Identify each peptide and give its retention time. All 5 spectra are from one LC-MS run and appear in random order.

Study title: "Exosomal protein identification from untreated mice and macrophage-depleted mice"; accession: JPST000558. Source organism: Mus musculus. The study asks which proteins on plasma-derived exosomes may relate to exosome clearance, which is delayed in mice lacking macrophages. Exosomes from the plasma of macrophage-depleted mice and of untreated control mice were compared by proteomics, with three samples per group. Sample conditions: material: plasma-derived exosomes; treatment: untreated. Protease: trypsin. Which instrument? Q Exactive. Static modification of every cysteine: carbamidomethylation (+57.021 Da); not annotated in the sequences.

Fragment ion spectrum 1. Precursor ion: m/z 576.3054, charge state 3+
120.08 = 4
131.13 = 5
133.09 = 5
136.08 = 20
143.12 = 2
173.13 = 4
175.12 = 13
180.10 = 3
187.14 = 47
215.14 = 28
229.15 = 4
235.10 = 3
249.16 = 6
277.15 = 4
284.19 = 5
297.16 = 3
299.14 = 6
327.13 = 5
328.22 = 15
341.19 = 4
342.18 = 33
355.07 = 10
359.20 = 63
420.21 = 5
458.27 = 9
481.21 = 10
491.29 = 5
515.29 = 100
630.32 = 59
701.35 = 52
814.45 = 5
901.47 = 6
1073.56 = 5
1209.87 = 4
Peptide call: TLIYYATSLADGVPSR (very strong)
What each peak is:
| m/z | ion |
|---|---|
| 136.08 | imm. Y |
| 175.12 | y1 |
| 180.10 | y3(2+) |
| 187.14 | a2 |
| 215.14 | b2 |
| 235.10 | internal YA |
| 249.16 | internal IY-CO |
| 277.15 | internal IY |
| 299.14 | internal YY-CO |
| 327.13 | internal YY |
| 328.22 | b3 |
| 341.19 | y3-H2O |
| 342.18 | y3-NH3 |
| 359.20 | y3 |
| 458.27 | y4 |
| 491.29 | b4 |
| 515.29 | y5 |
| 630.32 | y6 |
| 701.35 | y7 |
| 814.45 | y8 |
| 901.47 | y9 |
| 1073.56 | y11 |
RT (min): 54.5

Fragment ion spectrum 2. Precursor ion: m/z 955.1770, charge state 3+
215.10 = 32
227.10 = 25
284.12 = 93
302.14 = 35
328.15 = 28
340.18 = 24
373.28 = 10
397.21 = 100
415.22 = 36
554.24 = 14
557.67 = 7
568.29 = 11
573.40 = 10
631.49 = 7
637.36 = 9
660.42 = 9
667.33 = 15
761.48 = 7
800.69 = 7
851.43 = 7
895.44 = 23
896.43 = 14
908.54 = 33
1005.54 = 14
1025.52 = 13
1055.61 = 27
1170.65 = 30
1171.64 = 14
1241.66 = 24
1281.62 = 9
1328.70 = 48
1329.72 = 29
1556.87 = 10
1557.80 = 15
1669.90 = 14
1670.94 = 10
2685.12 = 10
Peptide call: DVSLIPETPEILDLSADFFTSSLLLK (very strong)
What each peak is:
| m/z | ion |
|---|---|
| 215.10 | b2 |
| 284.12 | b3-H2O |
| 302.14 | b3 |
| 328.15 | internal PET |
| 340.18 | internal IPE |
| 373.28 | y3 |
| 397.21 | b4-H2O |
| 415.22 | b4 |
| 554.24 | internal PETPE |
| 568.29 | internal PEILD |
| 573.40 | y5 |
| 660.42 | y6 |
| 667.33 | internal PETPEI |
| 761.48 | y7 |
| 908.54 | y8 |
| 1055.61 | y9 |
| 1170.65 | y10 |
| 1241.66 | y11 |
| 1328.70 | y12 |
| 1669.90 | y15 |
RT (min): 82.7

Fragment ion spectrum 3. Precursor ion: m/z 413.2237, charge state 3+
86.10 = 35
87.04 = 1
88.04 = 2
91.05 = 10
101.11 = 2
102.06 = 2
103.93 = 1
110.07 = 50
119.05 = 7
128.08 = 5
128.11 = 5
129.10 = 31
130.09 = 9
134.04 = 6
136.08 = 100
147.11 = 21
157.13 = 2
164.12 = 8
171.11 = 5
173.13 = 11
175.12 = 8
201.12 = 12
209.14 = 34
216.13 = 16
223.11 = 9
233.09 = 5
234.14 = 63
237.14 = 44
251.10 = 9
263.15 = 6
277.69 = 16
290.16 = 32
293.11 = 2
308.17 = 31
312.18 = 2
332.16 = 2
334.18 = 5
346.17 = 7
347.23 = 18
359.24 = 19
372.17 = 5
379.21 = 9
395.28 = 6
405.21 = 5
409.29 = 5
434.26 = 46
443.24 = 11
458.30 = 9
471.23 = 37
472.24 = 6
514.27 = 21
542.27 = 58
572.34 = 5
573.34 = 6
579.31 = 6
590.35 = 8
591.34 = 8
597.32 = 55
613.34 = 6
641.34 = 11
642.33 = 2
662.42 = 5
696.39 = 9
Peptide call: HVAYAVYSLSK (very strong)
What each peak is:
| m/z | ion |
|---|---|
| 86.10 | imm. L/I |
| 101.11 | imm. K |
| 110.07 | imm. H |
| 129.10 | y1-H2O |
| 130.09 | y1-NH3 |
| 136.08 | imm. Y |
| 147.11 | y1 |
| 171.11 | internal VA |
| 173.13 | internal SL-CO |
| 201.12 | internal SL |
| 209.14 | a2 |
| 216.13 | y2-H2O |
| 223.11 | internal YS-CO |
| 234.14 | y2 |
| 237.14 | b2 |
| 251.10 | internal YS |
| 290.16 | b3-H2O |
| 308.17 | b3 |
| 334.18 | internal VAY |
| 347.23 | y3 |
| 405.21 | internal VAYA |
| 434.26 | y4 |
| 443.24 | a4 |
| 471.23 | b4 |
| 514.27 | a5 |
| 542.27 | b5 |
| 579.31 | y5-H2O |
| 597.32 | y5 |
| 613.34 | a6 |
| 641.34 | b6 |
| 696.39 | y6 |
RT (min): 32.7

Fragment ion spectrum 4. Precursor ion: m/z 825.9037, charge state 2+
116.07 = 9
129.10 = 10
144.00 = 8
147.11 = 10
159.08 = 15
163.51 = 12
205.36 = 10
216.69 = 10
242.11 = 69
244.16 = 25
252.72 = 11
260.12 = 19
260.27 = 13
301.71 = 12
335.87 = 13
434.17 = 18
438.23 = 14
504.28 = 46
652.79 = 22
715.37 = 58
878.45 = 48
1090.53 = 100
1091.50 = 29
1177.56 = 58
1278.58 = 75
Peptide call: TGTITSPDYPNPYPK (very strong)
What each peak is:
| m/z | ion |
|---|---|
| 129.10 | y1-H2O |
| 147.11 | y1 |
| 159.08 | b2 |
| 242.11 | b3-H2O |
| 244.16 | y2 |
| 260.12 | b3 |
| 504.28 | y4 |
| 715.37 | y6 |
| 878.45 | y7 |
| 1090.53 | y9 |
| 1177.56 | y10 |
| 1278.58 | y11 |
RT (min): 36.0

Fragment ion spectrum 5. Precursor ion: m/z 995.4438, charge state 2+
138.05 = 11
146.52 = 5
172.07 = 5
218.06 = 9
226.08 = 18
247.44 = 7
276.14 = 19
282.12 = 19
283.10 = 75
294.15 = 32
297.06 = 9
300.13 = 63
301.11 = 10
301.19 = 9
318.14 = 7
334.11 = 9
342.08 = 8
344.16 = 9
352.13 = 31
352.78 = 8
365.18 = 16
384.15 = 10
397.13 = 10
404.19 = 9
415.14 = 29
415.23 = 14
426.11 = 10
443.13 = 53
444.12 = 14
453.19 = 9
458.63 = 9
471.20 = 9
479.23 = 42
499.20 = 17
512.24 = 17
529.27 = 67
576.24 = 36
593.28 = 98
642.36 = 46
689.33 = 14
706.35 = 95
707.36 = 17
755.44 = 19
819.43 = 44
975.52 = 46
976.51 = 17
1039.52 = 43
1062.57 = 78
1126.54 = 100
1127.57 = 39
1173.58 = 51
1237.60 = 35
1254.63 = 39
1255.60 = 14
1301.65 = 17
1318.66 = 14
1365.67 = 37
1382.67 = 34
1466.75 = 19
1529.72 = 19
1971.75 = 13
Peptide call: ENGCFQQSGYLLNNAM(+15.99)K (very strong)
What each peak is:
| m/z | ion |
|---|---|
| 218.06 | internal GC |
| 226.08 | b2-H2O |
| 276.14 | y2-H2O |
| 283.10 | b3-H2O |
| 294.15 | y2 |
| 300.13 | internal NNA |
| 301.11 | b3 |
| 301.19 | y3-CH4SO |
| 365.18 | y3 |
| 404.19 | internal FQQ |
| 415.23 | y4-CH4SO |
| 443.13 | b4-H2O |
| 444.12 | b4-NH3 |
| 479.23 | y4 |
| 529.27 | y5-CH4SO |
| 576.24 | y5-NH3 |
| 593.28 | y5 |
| 689.33 | y6-NH3 |
| 706.35 | y6 |
| 755.44 | y7-CH4SO |
| 819.43 | y7 |
| 975.52 | y9-CH4SO |
| 1039.52 | y9 |
| 1126.54 | y10 |
| 1237.60 | y11-NH3 |
| 1254.63 | y11 |
| 1365.67 | y12-NH3 |
| 1382.67 | y12 |
| 1529.72 | y13 |
RT (min): 40.2